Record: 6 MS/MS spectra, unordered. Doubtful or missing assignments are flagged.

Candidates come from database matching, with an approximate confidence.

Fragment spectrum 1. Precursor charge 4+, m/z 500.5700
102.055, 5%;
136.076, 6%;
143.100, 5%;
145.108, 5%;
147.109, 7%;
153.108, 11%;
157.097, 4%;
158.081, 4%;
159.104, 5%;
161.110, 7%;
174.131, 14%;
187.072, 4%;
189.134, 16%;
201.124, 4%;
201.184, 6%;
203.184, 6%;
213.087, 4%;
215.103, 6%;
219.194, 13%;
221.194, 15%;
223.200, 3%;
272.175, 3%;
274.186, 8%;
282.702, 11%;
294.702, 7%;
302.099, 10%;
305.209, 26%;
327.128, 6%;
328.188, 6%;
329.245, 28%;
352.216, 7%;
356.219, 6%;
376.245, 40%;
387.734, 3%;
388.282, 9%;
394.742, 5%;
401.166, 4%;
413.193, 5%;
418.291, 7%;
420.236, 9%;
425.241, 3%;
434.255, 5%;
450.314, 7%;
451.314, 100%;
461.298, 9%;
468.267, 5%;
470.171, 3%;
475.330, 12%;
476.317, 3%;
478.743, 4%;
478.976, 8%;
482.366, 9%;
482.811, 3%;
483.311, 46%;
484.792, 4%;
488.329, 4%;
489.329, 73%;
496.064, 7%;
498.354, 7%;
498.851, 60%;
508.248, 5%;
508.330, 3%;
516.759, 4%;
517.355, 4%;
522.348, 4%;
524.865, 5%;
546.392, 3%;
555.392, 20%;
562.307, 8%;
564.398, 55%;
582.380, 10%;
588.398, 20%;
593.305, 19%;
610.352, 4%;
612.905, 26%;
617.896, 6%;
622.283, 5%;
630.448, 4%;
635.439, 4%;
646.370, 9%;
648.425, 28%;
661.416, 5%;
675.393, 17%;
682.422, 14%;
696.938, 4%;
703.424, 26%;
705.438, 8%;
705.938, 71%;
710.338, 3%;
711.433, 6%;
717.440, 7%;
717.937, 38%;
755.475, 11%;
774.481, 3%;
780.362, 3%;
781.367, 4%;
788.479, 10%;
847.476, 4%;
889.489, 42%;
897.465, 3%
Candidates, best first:
1. [iTRAQ8plex]-ALVDADIK[iTRAQ8plex]IK[iTRAQ8plex] at M+1	90%
Elemental formula: C70[13C]21H160N21[15N]3O24 | Explained intensity: 55% | Precursor neutral mass: 1998.251 Da (M+1 peak)
Assigned peaks: {"187.072": "DA internal", "215.103": "VD internal", "274.186": "y2-NH3^2+", "282.702": "y2^2+", "305.209": "whole tag", "376.245": "b1", "401.166": "VDAD internal", "451.314": "y1", "489.329": "b2", "496.064": "precursor-NH3^4+", "498.851": "y3^2+", "555.392": "y4^2+", "564.398": "y2", "588.398": "b3", "612.905": "y5^2+", "648.425": "y6^2+", "661.416": "DIK[iTRAQ8plex] internal", "696.938": "y7-H2O^2+", "703.424": "b4", "705.938": "y7^2+", "717.937": "b8^2+", "755.475": "y8^2+", "774.481": "b9^2+", "889.489": "b6"}

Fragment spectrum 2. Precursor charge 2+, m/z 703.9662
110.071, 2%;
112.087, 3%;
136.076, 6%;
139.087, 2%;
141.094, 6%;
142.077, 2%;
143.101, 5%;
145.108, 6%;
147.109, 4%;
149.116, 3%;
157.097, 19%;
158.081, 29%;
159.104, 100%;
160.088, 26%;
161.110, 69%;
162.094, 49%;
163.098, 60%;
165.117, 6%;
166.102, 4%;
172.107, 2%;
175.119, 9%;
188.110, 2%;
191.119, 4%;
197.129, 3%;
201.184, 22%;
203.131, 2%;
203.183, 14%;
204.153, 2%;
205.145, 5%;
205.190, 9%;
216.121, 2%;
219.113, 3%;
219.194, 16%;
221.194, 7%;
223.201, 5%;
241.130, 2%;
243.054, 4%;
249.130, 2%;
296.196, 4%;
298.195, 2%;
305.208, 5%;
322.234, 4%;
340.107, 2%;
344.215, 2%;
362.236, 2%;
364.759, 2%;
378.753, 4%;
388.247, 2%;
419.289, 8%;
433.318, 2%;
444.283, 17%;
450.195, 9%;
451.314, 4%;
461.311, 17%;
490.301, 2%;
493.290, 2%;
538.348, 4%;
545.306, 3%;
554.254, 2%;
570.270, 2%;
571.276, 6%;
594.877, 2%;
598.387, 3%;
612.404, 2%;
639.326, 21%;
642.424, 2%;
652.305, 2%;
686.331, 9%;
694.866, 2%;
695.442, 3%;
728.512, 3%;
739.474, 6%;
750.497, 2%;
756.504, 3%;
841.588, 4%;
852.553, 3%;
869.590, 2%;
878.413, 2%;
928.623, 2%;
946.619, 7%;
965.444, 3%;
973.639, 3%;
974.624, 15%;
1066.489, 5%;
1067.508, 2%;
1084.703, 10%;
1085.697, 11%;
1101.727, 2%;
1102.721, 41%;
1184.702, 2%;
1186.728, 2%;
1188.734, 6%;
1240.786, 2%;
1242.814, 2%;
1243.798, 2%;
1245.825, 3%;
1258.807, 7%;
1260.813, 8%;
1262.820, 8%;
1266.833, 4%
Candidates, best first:
1. [iTRAQ8plex]-RPVVISK[iTRAQ8plex]	65%
2. something else	35%
Precursor neutral mass: 1405.918 Da
Assigned peaks: {"112.087": "imm R-NH3", "378.753": "b4^2+", "433.318": "a1", "451.314": "y1", "461.311": "b1", "538.348": "y2", "739.474": "b4-NH3", "750.497": "y4", "756.504": "b4", "841.588": "a5", "852.553": "b5-NH3", "869.590": "b5", "946.619": "y6"}

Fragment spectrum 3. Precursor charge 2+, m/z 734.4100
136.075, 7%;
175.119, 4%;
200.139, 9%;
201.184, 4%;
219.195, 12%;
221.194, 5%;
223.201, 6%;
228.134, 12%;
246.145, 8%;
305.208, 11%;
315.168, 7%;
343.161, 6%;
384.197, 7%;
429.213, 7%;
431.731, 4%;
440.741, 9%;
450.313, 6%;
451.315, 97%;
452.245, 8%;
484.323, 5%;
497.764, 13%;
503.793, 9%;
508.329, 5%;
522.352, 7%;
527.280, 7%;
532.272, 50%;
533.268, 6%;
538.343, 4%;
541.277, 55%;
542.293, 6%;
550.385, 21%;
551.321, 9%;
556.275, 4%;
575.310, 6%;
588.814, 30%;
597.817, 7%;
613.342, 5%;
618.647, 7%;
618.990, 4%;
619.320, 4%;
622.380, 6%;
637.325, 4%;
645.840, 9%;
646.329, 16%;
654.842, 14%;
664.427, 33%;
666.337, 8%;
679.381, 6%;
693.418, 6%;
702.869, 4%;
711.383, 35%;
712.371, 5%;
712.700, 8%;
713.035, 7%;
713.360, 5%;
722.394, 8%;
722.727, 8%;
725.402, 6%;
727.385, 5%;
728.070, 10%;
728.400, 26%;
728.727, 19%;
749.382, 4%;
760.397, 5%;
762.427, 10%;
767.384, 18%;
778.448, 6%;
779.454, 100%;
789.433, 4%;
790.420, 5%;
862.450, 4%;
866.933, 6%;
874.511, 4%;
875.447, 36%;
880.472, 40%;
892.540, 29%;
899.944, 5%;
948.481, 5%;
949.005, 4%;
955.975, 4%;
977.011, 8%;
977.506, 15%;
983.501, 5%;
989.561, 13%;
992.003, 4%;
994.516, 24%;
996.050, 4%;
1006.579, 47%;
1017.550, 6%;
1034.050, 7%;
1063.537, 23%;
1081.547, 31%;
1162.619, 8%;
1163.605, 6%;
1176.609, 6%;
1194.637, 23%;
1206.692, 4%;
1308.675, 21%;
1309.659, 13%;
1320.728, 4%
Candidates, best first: unidentified
Precursor neutral mass: 1466.805 Da

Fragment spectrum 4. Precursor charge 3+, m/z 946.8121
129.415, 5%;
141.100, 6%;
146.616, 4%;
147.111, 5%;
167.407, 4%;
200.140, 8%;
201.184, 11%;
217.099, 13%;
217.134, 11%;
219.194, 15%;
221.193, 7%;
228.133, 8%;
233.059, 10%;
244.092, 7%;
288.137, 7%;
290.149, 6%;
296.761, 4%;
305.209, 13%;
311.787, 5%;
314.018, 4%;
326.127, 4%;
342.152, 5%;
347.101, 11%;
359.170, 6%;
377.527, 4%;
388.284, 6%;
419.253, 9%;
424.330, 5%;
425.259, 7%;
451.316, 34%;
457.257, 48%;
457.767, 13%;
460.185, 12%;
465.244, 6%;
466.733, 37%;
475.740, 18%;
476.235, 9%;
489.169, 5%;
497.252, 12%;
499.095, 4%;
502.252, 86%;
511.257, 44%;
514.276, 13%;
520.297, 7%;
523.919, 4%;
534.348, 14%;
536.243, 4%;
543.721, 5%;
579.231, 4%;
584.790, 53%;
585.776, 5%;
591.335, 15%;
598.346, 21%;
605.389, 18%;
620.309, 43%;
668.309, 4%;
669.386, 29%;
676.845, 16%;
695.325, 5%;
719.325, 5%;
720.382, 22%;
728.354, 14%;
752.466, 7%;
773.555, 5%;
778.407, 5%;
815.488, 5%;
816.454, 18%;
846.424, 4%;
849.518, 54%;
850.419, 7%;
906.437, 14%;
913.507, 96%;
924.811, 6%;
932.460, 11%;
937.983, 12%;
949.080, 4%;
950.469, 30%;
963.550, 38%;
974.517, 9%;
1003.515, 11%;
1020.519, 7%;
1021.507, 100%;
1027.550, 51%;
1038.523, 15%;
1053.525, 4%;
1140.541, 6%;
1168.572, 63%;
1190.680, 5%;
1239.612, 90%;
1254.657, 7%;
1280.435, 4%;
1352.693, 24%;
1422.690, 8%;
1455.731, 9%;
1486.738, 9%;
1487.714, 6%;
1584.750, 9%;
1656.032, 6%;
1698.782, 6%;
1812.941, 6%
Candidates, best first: not identified
Precursor neutral mass: 2837.414 Da

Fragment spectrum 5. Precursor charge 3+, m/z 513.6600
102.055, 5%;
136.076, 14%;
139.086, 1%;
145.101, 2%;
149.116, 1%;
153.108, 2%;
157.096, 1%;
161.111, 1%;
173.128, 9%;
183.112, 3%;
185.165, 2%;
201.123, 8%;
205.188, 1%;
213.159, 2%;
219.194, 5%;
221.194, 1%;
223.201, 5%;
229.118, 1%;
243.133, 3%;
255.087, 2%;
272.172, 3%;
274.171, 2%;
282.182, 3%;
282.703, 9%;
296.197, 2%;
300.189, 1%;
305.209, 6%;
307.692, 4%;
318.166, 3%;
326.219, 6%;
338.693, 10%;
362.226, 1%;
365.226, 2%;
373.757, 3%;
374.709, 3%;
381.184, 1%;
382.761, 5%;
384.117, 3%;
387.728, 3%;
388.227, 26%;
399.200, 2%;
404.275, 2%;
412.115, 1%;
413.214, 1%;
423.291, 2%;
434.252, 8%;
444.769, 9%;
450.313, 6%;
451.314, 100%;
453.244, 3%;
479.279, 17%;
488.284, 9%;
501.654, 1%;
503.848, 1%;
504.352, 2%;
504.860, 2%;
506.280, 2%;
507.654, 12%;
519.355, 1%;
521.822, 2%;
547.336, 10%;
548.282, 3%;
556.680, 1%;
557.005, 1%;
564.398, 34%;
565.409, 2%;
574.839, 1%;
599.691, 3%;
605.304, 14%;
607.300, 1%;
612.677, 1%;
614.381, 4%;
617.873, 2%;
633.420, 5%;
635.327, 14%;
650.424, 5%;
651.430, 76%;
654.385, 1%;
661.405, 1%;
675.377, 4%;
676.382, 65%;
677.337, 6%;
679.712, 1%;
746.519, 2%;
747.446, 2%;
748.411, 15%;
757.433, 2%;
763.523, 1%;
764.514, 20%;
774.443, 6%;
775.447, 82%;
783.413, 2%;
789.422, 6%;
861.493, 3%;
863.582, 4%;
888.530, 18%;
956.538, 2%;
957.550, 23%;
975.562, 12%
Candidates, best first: none found
Precursor neutral mass: 1537.958 Da

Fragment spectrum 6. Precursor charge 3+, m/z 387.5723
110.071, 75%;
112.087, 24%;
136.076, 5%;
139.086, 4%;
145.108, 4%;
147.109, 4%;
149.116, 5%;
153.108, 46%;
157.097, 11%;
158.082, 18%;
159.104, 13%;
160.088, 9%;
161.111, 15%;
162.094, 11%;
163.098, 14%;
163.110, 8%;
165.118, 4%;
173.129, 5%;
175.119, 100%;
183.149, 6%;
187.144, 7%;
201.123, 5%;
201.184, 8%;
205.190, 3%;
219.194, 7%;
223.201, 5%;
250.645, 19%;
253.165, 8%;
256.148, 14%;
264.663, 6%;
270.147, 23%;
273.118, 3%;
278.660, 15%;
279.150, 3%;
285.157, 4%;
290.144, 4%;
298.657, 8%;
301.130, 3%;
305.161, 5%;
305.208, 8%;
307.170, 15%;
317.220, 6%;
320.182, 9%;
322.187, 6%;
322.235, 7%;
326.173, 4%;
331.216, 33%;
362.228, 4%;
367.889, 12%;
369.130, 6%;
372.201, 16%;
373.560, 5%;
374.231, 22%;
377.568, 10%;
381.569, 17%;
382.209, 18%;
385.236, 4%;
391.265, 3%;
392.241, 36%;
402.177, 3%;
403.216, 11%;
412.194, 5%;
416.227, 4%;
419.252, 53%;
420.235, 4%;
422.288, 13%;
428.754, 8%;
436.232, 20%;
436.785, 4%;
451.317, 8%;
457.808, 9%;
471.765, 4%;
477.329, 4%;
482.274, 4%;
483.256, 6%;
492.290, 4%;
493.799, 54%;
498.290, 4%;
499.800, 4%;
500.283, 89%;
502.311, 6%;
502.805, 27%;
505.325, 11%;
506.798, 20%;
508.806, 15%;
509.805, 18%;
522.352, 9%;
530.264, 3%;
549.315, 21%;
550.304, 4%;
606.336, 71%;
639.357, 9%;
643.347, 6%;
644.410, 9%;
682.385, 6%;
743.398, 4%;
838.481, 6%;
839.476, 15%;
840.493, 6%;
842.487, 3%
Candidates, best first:
1. [iTRAQ8plex]-SLRPLDR	50%
2. something else	50%
Precursor neutral mass: 1159.695 Da
Assigned peaks: {"112.087": "imm R-NH3", "175.119": "y1", "250.645": "y4^2+", "273.118": "y2-NH3", "290.144": "y2", "320.182": "y5-NH3^2+", "331.216": "b3^2+", "381.569": "precursor-H2O^3+", "385.236": "y6^2+", "392.241": "b1", "477.329": "a2", "482.274": "y4-H2O", "483.256": "y4-NH3", "493.799": "b6^2+", "500.283": "y4", "505.325": "b2", "639.357": "y5-NH3", "644.410": "b3-NH3"}

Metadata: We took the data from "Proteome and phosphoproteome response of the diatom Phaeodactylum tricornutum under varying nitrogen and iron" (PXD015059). The sample was obtained from Phaeodactylum tricornutum. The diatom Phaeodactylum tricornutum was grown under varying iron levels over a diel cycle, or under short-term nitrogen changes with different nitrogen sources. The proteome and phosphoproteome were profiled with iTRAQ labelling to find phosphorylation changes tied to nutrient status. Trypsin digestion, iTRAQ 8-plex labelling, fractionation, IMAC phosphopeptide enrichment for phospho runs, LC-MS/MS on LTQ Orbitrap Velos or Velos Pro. Digestion protease: trypsin. The mass spectrometer was LTQ Orbitrap Velos.